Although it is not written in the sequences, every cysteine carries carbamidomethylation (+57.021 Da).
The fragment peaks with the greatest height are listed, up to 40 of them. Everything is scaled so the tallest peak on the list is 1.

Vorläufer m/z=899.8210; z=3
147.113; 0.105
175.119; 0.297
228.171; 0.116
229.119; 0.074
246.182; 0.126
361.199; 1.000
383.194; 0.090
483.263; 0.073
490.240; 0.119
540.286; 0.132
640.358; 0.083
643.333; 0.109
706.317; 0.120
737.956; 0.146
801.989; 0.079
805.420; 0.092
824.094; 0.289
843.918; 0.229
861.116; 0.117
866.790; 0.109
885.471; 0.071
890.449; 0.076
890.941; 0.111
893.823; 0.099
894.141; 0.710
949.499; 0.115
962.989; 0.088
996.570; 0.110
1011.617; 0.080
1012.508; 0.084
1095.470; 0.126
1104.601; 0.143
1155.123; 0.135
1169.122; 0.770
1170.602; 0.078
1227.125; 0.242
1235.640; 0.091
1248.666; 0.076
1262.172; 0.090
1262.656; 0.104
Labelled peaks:
175.12: y1 +R
361.20: y2 +W
490.24: y3 +E
706.32: y5 +SE
1095.47: y8 +PYE
843.92: y13^2
1235.64: y20^2
824.09: y20^3
866.79: y21^3 +K
228.17: b2 +VK
1011.62: b9
737.96: b13^2
801.99: b14^2 +Q
996.57: b17^2 +PYE
1104.60: b19^2 +SE
1169.12: b20^2 +E
1262.17: b21^2 +W
962.99: y15-17^2
1227.13: y20-17^2
894.14: prec-17^3
Putative peptide: VKGPFQVVRPPLRQPYESEEWR (0.90)
PTMs: none | Monoisotopic mass: 2696.4187 Da | Precursor mass error: +8.3 ppm | Matched intensity: 72% | Backbone bonds with an ion: 9 of 21 | Stretches of unproven order: G3-R9, P10-R13, P15-E17, S18-E19

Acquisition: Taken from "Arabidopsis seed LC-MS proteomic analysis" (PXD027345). The sample comes from Arabidopsis thaliana. Recorded for this sample: strain: Columbia-0; material: germinating seeds; genotype: wild type; extract: total protein, chloroform/methanol precipitation, tryptic digest. Digested with trypsin. Acquired on Q Exactive HF with HCD.